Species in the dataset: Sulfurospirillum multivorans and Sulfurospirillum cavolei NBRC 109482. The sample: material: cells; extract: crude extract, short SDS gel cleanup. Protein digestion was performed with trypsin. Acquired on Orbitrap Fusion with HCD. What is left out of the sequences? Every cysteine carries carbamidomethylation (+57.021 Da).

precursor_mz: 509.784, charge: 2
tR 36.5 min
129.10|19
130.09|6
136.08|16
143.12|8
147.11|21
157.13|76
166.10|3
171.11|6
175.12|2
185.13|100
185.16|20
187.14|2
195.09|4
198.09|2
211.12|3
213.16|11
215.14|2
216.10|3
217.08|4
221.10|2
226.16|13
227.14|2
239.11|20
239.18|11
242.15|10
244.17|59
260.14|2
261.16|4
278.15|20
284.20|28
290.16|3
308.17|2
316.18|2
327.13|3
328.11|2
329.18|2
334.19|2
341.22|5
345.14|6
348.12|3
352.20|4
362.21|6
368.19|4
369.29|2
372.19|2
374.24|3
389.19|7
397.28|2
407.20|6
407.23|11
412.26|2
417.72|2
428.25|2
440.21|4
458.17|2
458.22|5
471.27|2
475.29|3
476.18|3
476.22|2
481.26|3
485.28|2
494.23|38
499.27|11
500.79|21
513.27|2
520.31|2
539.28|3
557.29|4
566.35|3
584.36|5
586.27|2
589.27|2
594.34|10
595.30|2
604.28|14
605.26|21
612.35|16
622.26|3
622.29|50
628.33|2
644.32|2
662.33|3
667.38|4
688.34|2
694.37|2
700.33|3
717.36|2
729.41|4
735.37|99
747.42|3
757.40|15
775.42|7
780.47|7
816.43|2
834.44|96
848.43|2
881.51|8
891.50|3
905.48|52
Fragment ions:
mz,ion
185.13,b_2
735.37,y_6
834.44,y_7
157.13,a_2
905.48,y_8
622.29,y_5
494.23,y_4
284.20,b_3
605.26,y_5-NH3
147.11,y_1
278.15,y_2
185.16,int VL-CO
129.10,y_1-H2O
604.28,y_5-H2O
213.16,int VL
242.15,int LQ
143.12,int AV-CO
389.19,y_3-H2O
171.11,int AV
407.20,y_3
130.09,y_1-NH3
345.14,int QSE
341.22,int VLQ
458.22,int LQSE
217.08,int SE
368.19,y_6²⁺
476.18,int QSEM
327.13,int QSE-H2O
348.12,int SEM
216.10,int QS
717.36,y_6-H2O
476.22,y_4-H2O
816.43,y_7-H2O
329.18,int LQS
260.14,y_2-H2O
369.29,a_4
417.72,y_7²⁺
198.09,int QS-H2O
397.28,b_4
428.25,int VLQS
412.26,int AVLQ
Sequence: LAVLQSEMK, 99%
Mods: none | Formula: C44H79N11O14S | Intensity explained: 69% | Cleavages seen: 8 of 8 | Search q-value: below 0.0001 | Protein: Periplasmic protein (SMUL_0737, A0AA86AJU7) | Observed mass: 1017.553 Da | Order taken from the database: none
Probable second peptide in the scan: HTIFIYPK (2+, m/z 509.79): b_2 239.11, y_2 244.17, b_3 352.20, y_3 407.23, b_4 499.27, y_4 520.31, b_5 612.35, y_5 667.38, b_6 775.42, y_6 780.47, y_7 881.51